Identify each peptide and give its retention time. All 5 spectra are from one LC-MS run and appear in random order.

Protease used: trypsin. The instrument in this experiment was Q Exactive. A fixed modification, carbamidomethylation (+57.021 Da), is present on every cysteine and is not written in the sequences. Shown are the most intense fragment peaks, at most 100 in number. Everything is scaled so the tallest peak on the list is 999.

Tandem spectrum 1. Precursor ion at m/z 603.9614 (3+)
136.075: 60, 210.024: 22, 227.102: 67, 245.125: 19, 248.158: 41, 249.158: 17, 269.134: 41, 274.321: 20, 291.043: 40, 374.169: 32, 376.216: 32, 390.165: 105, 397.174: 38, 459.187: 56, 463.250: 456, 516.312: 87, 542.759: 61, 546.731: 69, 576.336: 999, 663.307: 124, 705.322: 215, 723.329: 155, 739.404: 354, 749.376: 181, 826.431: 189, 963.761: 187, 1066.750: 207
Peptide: FPEYSVFNSYLSQTK - very high
What each peak is: 248.158 [y2] | 376.216 [y3] | 463.250 [y4] | 576.336 [y5] | 739.404 [y6] | 826.431 [y7] | 245.125 [b2] | 374.169 [b3] | 723.329 [b6] | 705.322 [b6-18] | 227.102 [internal PE] | 390.165 [internal PEY] | 136.075 [imm. Y]
Elution time: 54.4 minutes

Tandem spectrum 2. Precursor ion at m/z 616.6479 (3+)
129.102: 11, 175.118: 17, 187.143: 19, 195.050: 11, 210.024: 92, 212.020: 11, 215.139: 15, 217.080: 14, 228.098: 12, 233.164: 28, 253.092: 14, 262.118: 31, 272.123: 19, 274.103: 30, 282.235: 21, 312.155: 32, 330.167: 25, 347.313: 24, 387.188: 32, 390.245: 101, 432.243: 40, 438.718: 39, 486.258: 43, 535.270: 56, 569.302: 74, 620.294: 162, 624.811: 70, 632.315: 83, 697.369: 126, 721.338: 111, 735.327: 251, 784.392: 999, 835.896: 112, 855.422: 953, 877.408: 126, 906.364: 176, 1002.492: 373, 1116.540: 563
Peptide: VGDTLVFNFASGAHDVAK - very high
What each peak is: 432.243 [y4] | 569.302 [y5] | 697.369 [y7] | 784.392 [y8] | 855.422 [y9] | 1002.492 [y10] | 1116.540 [y11] | 632.315 [y12^2+] | 272.123 [b3] | 486.258 [b5] | 312.155 [y6-17^2+] | 129.102 [a2] | 187.143 [internal TL-28] | 215.139 [internal TL] | 217.080 [internal DT] | 253.092 [internal HD] | 262.118 [internal FN] | 274.103 [internal GDT] | 330.167 [internal DTL] | 387.188 [internal GDTL]
Elution time: 49.2 minutes

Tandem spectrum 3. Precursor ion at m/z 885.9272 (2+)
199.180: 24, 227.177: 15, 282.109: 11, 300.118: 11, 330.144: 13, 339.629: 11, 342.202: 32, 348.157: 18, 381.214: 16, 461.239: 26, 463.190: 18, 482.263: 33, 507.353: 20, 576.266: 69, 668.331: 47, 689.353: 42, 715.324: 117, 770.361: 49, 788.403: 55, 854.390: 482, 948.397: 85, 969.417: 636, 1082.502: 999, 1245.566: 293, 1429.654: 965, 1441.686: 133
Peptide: ILDPSYLDGEADTFSK - very high
What each peak is: 381.214 [y3] | 482.263 [y4] | 668.331 [y6] | 854.390 [y8] | 969.417 [y9] | 1082.502 [y10] | 1245.566 [y11] | 1429.654 [y13] | 715.324 [y13^2+] | 227.177 [b2] | 342.202 [b3] | 689.353 [b6] | 199.180 [a2] | 282.109 [internal DPS-18] | 300.118 [internal DPS] | 330.144 [internal PSY-18] | 348.157 [internal PSY] | 461.239 [internal PSYL] | 576.266 [internal PSYLD]
Elution time: 47.9 minutes

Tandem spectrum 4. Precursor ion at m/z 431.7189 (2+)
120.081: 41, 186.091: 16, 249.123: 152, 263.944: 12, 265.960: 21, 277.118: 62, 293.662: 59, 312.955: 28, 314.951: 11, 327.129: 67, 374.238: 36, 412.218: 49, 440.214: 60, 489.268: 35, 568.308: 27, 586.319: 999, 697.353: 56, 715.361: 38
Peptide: FEPDNLK - very high
What each peak is: 374.238 [y3] | 489.268 [y4] | 586.319 [y5] | 293.662 [y5^2+] | 715.361 [y6] | 277.118 [b2] | 568.308 [y5-18] | 697.353 [y6-18] | 249.123 [a2] | 327.129 [internal PDN] | 440.214 [internal PDNL] | 120.081 [imm. F]
Elution time: 25.1 minutes

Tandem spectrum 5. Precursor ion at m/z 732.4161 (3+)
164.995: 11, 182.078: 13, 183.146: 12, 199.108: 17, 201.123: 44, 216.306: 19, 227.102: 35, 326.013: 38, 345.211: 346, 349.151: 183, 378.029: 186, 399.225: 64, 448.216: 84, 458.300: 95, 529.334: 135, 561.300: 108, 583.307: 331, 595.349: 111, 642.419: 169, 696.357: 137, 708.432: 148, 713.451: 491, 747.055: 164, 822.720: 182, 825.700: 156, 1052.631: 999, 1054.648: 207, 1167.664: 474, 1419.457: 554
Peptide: NSFVLPSLGIDPELALALPTK - very high
What each peak is: 345.211 [y3] | 458.300 [y4] | 529.334 [y5] | 642.419 [y6] | 713.451 [y7] | 1052.631 [y10] | 1167.664 [y11] | 349.151 [b3] | 448.216 [b4] | 561.300 [b5] | 199.108 [internal PT] | 201.123 [internal SL] | 227.102 [internal PE] | 399.225 [internal LGID] | 583.307 [internal PSLGID]
Elution time: 67.6 minutes